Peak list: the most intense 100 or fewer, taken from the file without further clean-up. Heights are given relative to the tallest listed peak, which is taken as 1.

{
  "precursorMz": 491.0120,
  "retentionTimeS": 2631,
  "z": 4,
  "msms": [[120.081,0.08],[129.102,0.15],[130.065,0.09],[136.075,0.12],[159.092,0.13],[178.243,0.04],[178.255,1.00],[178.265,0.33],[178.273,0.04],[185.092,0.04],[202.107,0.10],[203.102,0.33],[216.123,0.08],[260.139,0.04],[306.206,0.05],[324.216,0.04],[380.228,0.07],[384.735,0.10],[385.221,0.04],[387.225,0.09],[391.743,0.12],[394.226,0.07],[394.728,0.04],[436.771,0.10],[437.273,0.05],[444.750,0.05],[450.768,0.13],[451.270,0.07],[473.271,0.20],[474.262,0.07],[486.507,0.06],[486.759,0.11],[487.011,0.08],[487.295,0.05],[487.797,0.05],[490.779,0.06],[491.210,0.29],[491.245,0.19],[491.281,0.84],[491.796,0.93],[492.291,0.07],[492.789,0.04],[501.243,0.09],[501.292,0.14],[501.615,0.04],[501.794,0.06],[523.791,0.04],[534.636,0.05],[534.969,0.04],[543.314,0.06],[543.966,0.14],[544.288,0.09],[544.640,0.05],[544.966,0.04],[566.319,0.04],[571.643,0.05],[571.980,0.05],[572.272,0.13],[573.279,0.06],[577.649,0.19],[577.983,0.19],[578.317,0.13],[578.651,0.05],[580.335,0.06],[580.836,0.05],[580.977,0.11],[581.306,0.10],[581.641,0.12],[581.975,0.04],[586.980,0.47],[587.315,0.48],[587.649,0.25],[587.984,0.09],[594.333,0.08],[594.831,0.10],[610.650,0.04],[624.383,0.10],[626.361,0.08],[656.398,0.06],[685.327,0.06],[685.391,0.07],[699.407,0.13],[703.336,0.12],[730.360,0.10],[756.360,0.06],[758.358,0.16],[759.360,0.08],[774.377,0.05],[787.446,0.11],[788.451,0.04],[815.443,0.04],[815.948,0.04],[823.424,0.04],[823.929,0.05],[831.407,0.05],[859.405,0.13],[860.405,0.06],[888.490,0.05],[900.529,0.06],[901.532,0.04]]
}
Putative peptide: LPREKYLTWASRQEPS (very high, 99%)
Chemical formula: C88H137N25O26
Precursor error: +1.1 ppm
Cleavages seen: 8 of 15
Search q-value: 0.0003
Order not fixed by the main ion series: L1-K5, S11-Q13, P15-S16
Annotation: 587.315 = b14 3+ M+1, 586.980 = b14 3+, 203.102 = y2, 587.649 = b14 3+ M+2, 543.966 = b13 3+, 501.292 = b8 2+, 159.092 = W immonium, 450.768 = b7 2+, 703.336 = y6, 136.075 = Y immonium, 787.446 = b6, 486.759 = prec-NH3 4+, 624.383 = b5, 594.831 = b9 2+ M+1, 501.243 = internal SRQE, 587.984 = b14 3+ M+3, 594.333 = b9 2+, 487.011 = prec-NH3 4+ M+1, 394.226 = b6 2+, 451.270 = b7 2+ M+1, 900.529 = b7, 501.794 = b8 2+ M+1, 486.507 = prec-H2O 4+, 685.327 = y6-H2O, 756.360 = y7-H2O, 774.377 = y7, 788.451 = b6 M+1, 901.532 = b7 M+1, 815.443 = b13 2+, 394.728 = b6 2+ M+1, 185.092 = y2-H2O, 815.948 = b13 2+ M+1, 385.221 = b6-H2O 2+

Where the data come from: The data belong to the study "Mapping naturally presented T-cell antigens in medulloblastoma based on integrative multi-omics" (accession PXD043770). This sample is of Homo sapiens origin. Sample details: material: brain tumor tissue; clinical group: medulloblastoma; extract: HLA class II immunoprecipitation (Tü39 and L243). Was there a digestion step? No, the peptides were measured without protease treatment. Instrument used: Orbitrap Fusion Lumos. Fragmentation used: HCD.